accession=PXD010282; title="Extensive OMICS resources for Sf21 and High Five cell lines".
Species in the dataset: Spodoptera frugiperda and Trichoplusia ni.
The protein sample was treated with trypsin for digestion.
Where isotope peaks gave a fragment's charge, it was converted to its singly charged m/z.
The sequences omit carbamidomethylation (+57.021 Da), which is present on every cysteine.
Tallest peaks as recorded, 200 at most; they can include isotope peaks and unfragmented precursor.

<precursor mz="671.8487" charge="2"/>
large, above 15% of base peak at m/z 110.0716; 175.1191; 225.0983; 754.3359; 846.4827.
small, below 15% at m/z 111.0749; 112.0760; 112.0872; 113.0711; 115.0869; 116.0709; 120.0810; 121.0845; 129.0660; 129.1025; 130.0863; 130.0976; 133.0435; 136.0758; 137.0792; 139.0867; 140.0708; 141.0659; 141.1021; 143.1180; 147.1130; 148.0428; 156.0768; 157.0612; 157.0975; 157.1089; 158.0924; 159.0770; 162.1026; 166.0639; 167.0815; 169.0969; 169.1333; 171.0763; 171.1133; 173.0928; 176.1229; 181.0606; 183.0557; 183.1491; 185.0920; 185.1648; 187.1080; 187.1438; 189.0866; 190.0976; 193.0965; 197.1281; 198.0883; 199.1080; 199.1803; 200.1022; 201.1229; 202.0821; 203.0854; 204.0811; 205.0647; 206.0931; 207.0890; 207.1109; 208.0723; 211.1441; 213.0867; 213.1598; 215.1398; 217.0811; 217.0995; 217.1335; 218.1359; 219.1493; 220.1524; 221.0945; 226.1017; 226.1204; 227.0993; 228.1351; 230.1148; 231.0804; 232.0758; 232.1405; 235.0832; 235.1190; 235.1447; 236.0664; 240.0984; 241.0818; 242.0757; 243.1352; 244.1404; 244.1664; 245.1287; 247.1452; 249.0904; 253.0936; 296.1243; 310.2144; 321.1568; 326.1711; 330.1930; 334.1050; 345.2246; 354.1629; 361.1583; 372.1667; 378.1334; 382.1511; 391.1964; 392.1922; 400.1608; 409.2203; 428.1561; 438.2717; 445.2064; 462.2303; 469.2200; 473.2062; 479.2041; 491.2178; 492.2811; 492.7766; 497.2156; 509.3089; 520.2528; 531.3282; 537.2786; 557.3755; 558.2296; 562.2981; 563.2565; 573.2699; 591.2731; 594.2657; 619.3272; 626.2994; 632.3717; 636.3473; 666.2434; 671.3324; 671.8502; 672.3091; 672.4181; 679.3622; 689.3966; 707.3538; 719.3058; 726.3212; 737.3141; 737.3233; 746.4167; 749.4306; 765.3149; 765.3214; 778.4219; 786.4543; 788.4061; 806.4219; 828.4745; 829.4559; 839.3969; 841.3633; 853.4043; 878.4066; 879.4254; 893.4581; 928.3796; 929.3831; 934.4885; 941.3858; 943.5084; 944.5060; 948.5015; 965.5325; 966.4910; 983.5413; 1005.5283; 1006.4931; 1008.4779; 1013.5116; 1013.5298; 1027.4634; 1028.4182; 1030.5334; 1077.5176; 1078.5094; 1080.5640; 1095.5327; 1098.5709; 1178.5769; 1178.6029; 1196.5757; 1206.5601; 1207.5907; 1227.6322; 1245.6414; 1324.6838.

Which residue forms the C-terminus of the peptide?
Arginine, written R.

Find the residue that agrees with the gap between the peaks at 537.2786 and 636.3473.
The gap comes to 99.0687. The residue that fits is valine (V), residue mass 99.0684.

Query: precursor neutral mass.
(m/z − 1.00728) × 2 = 1341.683 Da.

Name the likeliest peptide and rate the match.
* PFDHPLVQAYR (99%)

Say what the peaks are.
110.0716 is imm(H), 111.0749 is imm(H) 13C, 112.0872 is imm(R-NH3), 120.0810 is imm(F), 121.0845 is imm(F) 13C, 136.0758 is imm(Y), 137.0792 is imm(Y) 13C, 157.1089 is y1-H2O, 158.0924 is y1-NH3, 175.1191 is y1, 176.1229 is y1 13C, 183.1491 is internal PL-CO, 185.1648 is internal LV-CO, 200.1022 is internal QA, 211.1441 is internal PL, 213.1598 is internal LV, 217.1335 is a2, 218.1359 is a2 13C, 225.0983 is internal DH-CO, 226.1017 is internal DH-CO 13C, 228.1351 is internal VQ, 235.1190 is internal HP, 245.1287 is b2, 253.0936 is internal DH, 310.2144 is internal PLV, 321.1568 is y2-NH3, 392.1922 is y3-NH3, 400.1608 is internal FDH, 409.2203 is y3, 438.2717 is internal PLVQ, 469.2200 is a4, 479.2041 is b4-H2O, 497.2156 is b4, 509.3089 is internal PLVQA, 520.2528 is y4-NH3, 537.2786 is y4, 594.2657 is b5, 636.3473 is y5, 671.8502 is precursor^2, 679.3622 is a6, 707.3538 is b6, 749.4306 is y6, 778.4219 is a7, 788.4061 is b7-H2O, 806.4219 is b7, 829.4559 is y7-NH3, 846.4827 is y7, 983.5413 is y8, 1080.5640 is y9-H2O, 1098.5709 is y9, 1227.6322 is y10-H2O, 1245.6414 is y10

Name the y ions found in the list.
y1, y3, y4, y5, y6, y7, y8, y9 and y10.